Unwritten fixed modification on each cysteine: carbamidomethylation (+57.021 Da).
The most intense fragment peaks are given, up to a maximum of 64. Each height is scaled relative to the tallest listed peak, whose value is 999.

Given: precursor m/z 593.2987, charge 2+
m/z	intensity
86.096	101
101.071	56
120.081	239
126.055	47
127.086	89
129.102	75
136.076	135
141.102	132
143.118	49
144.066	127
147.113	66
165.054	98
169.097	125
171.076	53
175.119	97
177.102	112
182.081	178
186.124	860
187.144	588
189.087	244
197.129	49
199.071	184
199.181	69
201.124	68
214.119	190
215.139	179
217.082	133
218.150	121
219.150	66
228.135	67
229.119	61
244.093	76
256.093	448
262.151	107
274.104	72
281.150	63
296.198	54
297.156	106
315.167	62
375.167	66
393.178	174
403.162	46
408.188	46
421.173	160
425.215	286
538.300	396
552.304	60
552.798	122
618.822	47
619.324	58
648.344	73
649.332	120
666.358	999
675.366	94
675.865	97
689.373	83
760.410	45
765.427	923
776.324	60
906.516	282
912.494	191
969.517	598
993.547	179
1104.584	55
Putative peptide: DTGFVQIYSR
Match probability: 99%
Modified residues: none
Mass error: +0.2 ppm
Protein match: Lipocalin/cytosolic fatty-acid binding domain-containing protein (KIW84_020379, A0A9D4YAG4)
Residues: 234-243
Observed mass: 1184.583 Da
Fragment matches: immonium L/I = 86.10, immonium Q = 101.07, immonium F = 120.08, immonium Y = 136.08, y1 = 175.12, a2 = 189.09, b2-H2O = 199.07, b2 = 217.08, int VQ = 228.14, b3-H2O = 256.09, y2 = 262.15, b3 = 274.10, a4 = 393.18, b4-H2O = 403.16, y3-NH3 = 408.19, b4 = 421.17, y3 = 425.22, y4 = 538.30, y5-H2O = 648.34, y5-NH3 = 649.33, y5 = 666.36, y6 = 765.43, y7 = 912.49, y8 = 969.52

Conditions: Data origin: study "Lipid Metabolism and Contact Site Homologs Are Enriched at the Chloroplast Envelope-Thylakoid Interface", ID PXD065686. Sample from Lathyrus oleraceus. The sample: material: chloroplast membrane fraction; extract: sucrose gradient membrane fraction, in-gel tryptic digest. Digestion was done with trypsin. Spectrometer: Orbitrap Eclipse.